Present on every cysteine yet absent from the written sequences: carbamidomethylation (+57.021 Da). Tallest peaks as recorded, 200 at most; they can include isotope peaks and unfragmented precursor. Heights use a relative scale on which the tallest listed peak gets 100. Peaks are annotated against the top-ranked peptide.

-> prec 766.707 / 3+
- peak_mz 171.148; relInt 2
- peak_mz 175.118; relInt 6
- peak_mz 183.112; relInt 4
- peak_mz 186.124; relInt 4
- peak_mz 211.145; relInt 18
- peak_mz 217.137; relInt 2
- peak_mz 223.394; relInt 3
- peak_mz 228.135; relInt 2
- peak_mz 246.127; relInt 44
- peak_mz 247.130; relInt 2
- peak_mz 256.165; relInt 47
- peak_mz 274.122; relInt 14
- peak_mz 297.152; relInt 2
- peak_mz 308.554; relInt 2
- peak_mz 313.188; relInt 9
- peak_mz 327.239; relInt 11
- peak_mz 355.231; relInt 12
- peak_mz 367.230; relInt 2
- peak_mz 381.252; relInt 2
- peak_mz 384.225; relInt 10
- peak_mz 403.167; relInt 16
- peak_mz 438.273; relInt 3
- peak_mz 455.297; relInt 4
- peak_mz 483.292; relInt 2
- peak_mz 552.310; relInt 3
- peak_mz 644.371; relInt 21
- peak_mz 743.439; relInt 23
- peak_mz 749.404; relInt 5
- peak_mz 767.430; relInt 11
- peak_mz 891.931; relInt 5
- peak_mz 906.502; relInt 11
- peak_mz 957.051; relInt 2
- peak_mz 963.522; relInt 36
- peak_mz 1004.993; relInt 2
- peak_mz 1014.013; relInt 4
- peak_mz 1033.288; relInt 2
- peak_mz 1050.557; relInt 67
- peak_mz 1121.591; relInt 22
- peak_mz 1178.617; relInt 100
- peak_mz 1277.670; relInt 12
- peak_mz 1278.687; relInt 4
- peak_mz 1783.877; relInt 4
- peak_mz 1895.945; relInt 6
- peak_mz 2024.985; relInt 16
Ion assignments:
ion	m/z
y6	749.404
y15^2	891.931
y16	1895.945
y17	2024.985
b2	274.122
b3	403.167
a2	246.127
a2+i	247.130
Sequences that fit:
* CLEIFMLRGQADDVRDMTK (prob. 0.60)
* other (prob. 0.40)
Observed mass: 2297.099 Da

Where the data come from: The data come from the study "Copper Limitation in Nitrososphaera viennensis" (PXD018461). Taxonomy: Nitrososphaera viennensis EN76. Peptides were generated by digestion with trypsin. Note that the instrument was Q Exactive Plus. Note that fragments of known charge are reported as if singly charged.